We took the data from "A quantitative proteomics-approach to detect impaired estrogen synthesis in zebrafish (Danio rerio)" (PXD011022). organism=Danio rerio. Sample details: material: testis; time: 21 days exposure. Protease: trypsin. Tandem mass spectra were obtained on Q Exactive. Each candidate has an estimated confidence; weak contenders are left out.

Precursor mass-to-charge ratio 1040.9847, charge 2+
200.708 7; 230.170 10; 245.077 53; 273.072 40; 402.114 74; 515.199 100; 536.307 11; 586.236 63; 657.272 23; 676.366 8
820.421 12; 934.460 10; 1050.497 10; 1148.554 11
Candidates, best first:
1. [+42.0106]-DDEIAALVVDNGSGM[+15.9949]C[+57.0215]K[+229.1629] (confidence 90%)
Molecular formula: C82[13C]4H142N21[15N]O33S2 | Calculated monoisotopic mass: 2079.9656 Da | Error: -5.1 ppm | Share of listed intensity explained: 96% | Backbone bonds with an ion: 6 of 16 | Source protein: Actin, cytoplasmic 2 (actbb, Q7ZVF9) | Measured neutral mass: 2079.955 Da
Assigned peaks:
cleaved tag	230.170
a2	245.077
b2	273.072
b3	402.114
b4	515.199
y2	536.307
b5	586.236
b6	657.272
y4-CH4SO	676.366
y6-CH4SO	820.421
y7-CH4SO	934.460
y9-CH4SO	1148.554